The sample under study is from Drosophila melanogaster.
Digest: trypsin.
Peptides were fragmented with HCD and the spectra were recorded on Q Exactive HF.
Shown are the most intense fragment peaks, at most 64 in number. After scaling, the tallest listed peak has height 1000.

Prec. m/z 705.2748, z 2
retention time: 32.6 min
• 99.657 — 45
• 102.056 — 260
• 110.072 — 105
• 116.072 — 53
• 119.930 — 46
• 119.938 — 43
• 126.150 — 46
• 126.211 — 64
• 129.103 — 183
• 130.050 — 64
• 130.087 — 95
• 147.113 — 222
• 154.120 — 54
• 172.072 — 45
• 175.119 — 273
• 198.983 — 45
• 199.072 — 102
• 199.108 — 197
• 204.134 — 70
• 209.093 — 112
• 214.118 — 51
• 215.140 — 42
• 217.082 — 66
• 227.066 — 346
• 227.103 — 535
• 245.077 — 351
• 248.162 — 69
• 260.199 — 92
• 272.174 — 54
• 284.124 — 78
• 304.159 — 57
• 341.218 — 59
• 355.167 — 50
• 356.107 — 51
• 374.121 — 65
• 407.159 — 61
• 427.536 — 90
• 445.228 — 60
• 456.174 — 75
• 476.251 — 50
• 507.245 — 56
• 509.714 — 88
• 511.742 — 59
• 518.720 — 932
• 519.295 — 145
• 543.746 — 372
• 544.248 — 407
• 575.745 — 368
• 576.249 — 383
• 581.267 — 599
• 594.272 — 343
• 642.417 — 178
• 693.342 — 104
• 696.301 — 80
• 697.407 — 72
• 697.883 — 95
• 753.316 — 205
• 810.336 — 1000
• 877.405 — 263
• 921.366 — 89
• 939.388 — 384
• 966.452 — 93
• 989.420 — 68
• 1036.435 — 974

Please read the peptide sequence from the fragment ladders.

From precursor m/z 705.2748 and charge 2+, the neutral mass comes to 1408.535 Da.

y ions, from the C-terminus, starting at water plus a proton (19.018):
y1 175.119: +156.101 = R
y2 304.159: +129.040 = E
y(n) 581.267: +277.108 = a gap that may be N + Y (this step gives no order)
y(n) 696.301: +115.034 = D
y(n) 753.316: +57.015 = G
y(n) 810.336: +57.020 = G
y(n) 939.388: +129.052 = E
y(n) 1036.435: +97.047 = P
Delta (MH+ - last y): 373.11 = an unassigned stretch

b ions in order from the N-terminus, measured from a proton (1.007):
b2 245.077: +244.070 = a gap that may be D + E, or M(+15.99) + P (this step gives no order)
b3 374.121: +129.044 = E

So far the sequence reads {244.070}EPEGGD{277.108}ER, with masses in place of the unread parts.

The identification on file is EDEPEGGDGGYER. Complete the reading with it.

244.070 Da is ED, whose residues add up to 244.070.
277.108 Da is GGY, whose residues add up to 277.106.
The whole peptide comes to 1408.538 Da, against 1408.535 measured.

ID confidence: high
Fragment annotation: 175.119 y1+, 304.159 y2+, 581.267 y5+, 696.301 y6+, 753.316 y7+, 810.336 y8+, 939.388 y9+, 1036.435 y10+, 518.720 y10++, 245.077 b2+, 374.121 b3+, 921.366 y9-H2O+, 509.714 y10-H2O++, 227.066 b2-H2O+, 356.107 b3-H2O+, 102.056 a1+, 217.082 a2+, 199.108 int. EP-CO, 209.093 int. EP-H2O, 227.103 int. EP, 284.124 int. PEG, 407.159 int. GGYE, 456.174 int. PEGGD